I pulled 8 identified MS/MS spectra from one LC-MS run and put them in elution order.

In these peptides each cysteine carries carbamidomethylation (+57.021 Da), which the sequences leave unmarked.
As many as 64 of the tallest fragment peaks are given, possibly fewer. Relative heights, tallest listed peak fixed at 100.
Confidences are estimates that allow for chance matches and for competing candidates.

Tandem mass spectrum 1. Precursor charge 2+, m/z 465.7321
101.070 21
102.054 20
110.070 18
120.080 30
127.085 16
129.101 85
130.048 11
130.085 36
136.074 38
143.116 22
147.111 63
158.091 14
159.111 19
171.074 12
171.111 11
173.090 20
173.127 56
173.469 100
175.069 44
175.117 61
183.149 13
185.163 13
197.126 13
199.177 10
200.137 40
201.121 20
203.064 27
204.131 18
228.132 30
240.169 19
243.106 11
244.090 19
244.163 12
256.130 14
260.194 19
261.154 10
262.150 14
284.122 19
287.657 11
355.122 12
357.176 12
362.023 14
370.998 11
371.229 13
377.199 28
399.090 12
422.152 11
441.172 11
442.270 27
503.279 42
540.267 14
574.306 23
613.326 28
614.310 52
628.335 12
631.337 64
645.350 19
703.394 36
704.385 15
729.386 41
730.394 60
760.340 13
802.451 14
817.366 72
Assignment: IGGYYTEK
Posterior probability: 99%
Bonds covered: 6 of 7
Measured neutral mass: 929.450 Da
Stretches of unproven order: T6-E7
Fragment ions:
102.05  Imm-E
129.10  y1-H2O
130.09  y1-NH3
136.07  Imm-Y
143.12  a2
147.11  y1
171.11  b2
200.14  a3
228.13  b3
377.20  y3
441.17  internal GGYY
540.27  y4
760.34  y6
817.37  y7

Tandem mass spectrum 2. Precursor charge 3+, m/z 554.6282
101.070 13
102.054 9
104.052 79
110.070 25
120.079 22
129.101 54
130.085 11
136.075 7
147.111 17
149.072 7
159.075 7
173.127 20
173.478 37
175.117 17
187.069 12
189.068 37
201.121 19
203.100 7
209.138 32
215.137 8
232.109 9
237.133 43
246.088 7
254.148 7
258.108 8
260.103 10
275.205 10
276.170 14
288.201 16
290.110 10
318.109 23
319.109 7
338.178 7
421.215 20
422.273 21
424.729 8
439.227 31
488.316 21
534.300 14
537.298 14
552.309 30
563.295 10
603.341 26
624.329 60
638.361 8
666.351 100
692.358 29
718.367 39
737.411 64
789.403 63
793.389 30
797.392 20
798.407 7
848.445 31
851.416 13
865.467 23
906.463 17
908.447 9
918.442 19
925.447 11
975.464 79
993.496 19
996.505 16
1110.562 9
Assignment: HVTTLNMQLSDFKK
Posterior probability: 99%
Bonds covered: 12 of 13
Measured neutral mass: 1660.863 Da
Stretches of unproven order: H1-V2
Fragment ions:
101.07  Imm-Q
104.05  Imm-M
110.07  Imm-H
120.08  Imm-F
129.10  y1-H2O
130.09  y1-NH3
147.11  y1
203.10  internal TT
209.14  a2
215.14  internal TL
232.11  internal MQ-CO
237.13  b2
246.09  internal NM
260.10  internal MQ
275.21  y2
276.17  internal FK
338.18  b3
421.22  b4-H2O
422.27  y3
424.73  y7-NH3^2
439.23  b4
534.30  b5-H2O
537.30  y4
552.31  b5
624.33  y5
666.35  b6
737.41  y6
797.39  b7
848.45  y7-NH3
865.47  y7
925.45  b8
996.51  y8
Probably mixed in: LSLTESEISK (2+, m/z 553.80): b2 201.12, y5 563.30, y7 793.39, y8 906.46, y9 993.50

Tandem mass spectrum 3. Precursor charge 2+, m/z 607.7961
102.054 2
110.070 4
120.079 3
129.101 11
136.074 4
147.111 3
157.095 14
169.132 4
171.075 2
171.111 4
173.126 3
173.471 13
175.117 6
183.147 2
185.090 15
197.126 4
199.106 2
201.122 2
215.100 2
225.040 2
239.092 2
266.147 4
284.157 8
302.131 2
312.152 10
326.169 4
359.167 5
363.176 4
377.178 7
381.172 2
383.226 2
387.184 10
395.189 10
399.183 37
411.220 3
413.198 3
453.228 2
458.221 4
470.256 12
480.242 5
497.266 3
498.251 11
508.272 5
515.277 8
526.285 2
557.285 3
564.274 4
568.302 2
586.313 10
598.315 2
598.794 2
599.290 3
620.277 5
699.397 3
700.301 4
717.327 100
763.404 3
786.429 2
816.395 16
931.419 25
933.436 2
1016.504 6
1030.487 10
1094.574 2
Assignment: SPVDVPGAEGMR
Posterior probability: 99%
Bonds covered: 8 of 11
Measured neutral mass: 1213.578 Da
Stretches of unproven order: G7-E9, G10-M11
Fragment ions:
102.05  Imm-E
157.10  a2
169.13  internal PV-CO
175.12  y1
185.09  b2
197.13  internal PV
215.10  internal VD
266.15  b3-H2O
284.16  b3
302.13  y6-NH3^2
312.15  internal PVD
359.17  y7^2
363.18  y3
381.17  b4-H2O
399.18  b4
411.22  internal PVDV
470.26  a5
480.24  b5-H2O
498.25  b5
508.27  internal PVDVP
564.27  y11^2
620.28  y6
700.30  y7-NH3
717.33  y7
816.40  y8
931.42  y9
1030.49  y10

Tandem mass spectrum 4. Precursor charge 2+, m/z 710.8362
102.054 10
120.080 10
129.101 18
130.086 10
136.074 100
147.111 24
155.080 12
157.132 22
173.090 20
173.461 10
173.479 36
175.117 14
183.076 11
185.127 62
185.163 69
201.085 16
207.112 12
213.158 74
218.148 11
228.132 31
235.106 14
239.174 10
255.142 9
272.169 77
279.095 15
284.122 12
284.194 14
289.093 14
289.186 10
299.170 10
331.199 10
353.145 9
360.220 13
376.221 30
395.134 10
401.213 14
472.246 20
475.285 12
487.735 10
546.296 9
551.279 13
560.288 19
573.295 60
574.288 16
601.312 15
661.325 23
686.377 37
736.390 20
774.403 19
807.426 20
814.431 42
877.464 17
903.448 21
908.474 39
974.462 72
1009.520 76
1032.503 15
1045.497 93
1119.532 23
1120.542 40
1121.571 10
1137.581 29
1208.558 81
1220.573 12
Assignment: EATSEEIDWAAAK
Posterior probability: 99%
Bonds covered: 11 of 12
Measured neutral mass: 1419.658 Da
Stretches of unproven order: E1-A2
Fragment ions:
102.05  a1
129.10  y1-H2O
130.09  y1-NH3
147.11  y1
173.09  a2
183.08  b2-H2O
201.09  b2
218.15  y2
284.12  b3-H2O
289.19  y3
360.22  y4
546.30  y5
661.33  y6
774.40  y7
903.45  y8
1032.50  y9
1119.53  y10
1220.57  y11
Probably mixed in: VLYACQLTAEPR (2+, m/z 710.87): y1 175.12, b2 213.16, y2 272.17, b3 376.22, y3 401.21, y4 472.25, y5 573.30, y6 686.38, y7 814.43, y8 974.46, y9 1045.50, y10 1208.56

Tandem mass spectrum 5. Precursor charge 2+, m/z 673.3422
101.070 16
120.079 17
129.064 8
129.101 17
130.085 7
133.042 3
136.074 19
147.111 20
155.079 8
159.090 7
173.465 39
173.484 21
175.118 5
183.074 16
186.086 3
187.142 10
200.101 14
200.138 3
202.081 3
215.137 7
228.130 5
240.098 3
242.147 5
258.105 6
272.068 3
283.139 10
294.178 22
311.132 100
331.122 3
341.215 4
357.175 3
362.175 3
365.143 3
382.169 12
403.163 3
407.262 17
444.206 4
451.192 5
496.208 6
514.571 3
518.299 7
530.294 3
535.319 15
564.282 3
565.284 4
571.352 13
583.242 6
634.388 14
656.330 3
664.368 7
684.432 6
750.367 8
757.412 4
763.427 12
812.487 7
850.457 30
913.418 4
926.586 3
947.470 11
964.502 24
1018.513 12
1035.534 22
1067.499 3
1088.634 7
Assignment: [Gln->pyro-Glu]-QAQANSEVQLFK
Posterior probability: 99%
Bonds covered: 10 of 11
Measured neutral mass: 1344.670 Da
Stretches of unproven order: Q1-A2
Fragment ions:
101.07  Imm-Q
120.08  Imm-F
129.10  y1-H2O
130.09  y1-NH3
147.11  y1
155.08  a2
183.07  b2
186.09  internal AN
200.10  internal AQ
202.08  internal NS
242.15  internal QL
283.14  a3
294.18  y2
311.13  b3
331.12  internal NSE
341.22  internal VQL
357.18  internal EVQ
365.14  b4-NH3
382.17  b4
407.26  y3
444.21  internal SEVQ
496.21  b5
535.32  y4
583.24  b6
634.39  y5
763.43  y6
850.46  y7
947.47  y8-NH3
964.50  y8
1018.51  y9-NH3
1035.53  y9

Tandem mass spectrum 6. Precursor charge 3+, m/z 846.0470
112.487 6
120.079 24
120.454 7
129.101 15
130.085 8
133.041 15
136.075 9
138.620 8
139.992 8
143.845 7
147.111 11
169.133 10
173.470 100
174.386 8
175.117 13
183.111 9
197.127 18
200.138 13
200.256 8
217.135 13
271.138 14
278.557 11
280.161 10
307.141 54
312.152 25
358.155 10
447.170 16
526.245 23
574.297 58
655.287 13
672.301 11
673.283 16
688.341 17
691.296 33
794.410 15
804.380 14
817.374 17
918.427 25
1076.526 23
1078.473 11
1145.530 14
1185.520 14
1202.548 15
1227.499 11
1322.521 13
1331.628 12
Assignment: IMTTDEIPVDVDECTENPGICK
Posterior probability: 90%
Bonds covered: 10 of 21
Measured neutral mass: 2535.119 Da
Stretches of unproven order: I1-E6, P8-V11, D12-E13, P18-I20
Fragment ions:
129.10  y1-H2O
130.09  y1-NH3
133.04  Imm-C(cam)
147.11  y1
217.14  a2
307.14  y2
312.15  internal PVD
447.17  internal TTDE
526.25  internal PVDVD
574.30  y5
655.29  internal PVDVDE
673.28  b6-H2O
688.34  y6
691.30  b6
804.38  b7
817.37  y7
918.43  y8
1078.47  y9
1322.52  y11

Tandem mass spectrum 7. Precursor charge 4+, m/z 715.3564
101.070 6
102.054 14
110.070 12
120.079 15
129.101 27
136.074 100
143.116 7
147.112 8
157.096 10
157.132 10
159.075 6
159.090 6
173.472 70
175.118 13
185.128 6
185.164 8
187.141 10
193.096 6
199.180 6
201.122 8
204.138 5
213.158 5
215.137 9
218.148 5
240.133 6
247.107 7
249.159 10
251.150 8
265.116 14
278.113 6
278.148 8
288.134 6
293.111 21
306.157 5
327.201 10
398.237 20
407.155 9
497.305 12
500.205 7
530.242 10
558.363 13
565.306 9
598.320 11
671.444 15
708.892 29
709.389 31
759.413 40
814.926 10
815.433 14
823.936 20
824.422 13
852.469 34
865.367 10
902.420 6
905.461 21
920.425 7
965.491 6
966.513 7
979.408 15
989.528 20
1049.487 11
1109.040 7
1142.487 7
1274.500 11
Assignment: LATEDIGGYEYETGGSIIHPLNLHMK
Posterior probability: 90%
Bonds covered: 12 of 25
Measured neutral mass: 2857.396 Da
Stretches of unproven order: L1-A2, T3-D5, I6-Y9, G14-I18, P20-L21, N22-H24
Fragment ions:
102.05  Imm-E
110.07  Imm-H
129.10  y1-H2O
136.07  Imm-Y
147.11  y1
157.13  a2
159.08  internal TG
185.13  b2
201.12  internal SI
251.15  internal IH
265.12  internal YE-CO
278.11  internal GGY
278.15  y2
293.11  internal YE
407.16  internal GGYE
530.24  b5
708.89  y13^2
709.39  y13^2 iso1
759.41  y14^2
814.93  y15-H2O^2
815.43  y15-NH3^2
823.94  y15^2
852.47  y7
902.42  b9-H2O
905.46  y16^2
920.43  b9
989.53  y8
1049.49  b10
1109.04  b21^2

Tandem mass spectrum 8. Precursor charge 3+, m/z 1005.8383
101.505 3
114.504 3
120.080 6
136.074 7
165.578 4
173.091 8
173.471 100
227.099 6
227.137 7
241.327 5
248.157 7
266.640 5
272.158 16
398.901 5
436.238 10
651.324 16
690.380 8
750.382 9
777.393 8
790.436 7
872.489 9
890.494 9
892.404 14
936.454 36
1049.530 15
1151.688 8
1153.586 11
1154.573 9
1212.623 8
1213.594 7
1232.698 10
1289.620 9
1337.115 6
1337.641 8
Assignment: TAVAPPPGVEISLPEGCQYLGEVSQSTTK
Posterior probability: 90%
Bonds covered: 10 of 28
Measured neutral mass: 3014.493 Da
Stretches of unproven order: T1-A2, A4-V9, E10-L13, P14-Y19, G21-E22, S24-Q25, S26-T27, T28-K29
Fragment ions:
136.07  Imm-Y
173.09  b2
227.10  internal PE
248.16  y2
272.16  b3
436.24  y4
651.32  y6
750.38  y7
790.44  b9
892.40  y16^2
936.45  y9
1049.53  y10
1232.70  b13

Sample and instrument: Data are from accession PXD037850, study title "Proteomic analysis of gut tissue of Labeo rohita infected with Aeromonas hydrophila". Sample origin: Labeo rohita. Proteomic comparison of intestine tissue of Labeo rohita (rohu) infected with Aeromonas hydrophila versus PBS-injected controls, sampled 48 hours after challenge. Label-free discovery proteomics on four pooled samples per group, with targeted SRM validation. Experimental condition: material: intestine tissue; treatment: vehicle (PBS injection); time: 48 hours post infection. The peptides result from digestion with trypsin. For these measurements the instrument was Orbitrap Fusion and fragmentation was done by HCD.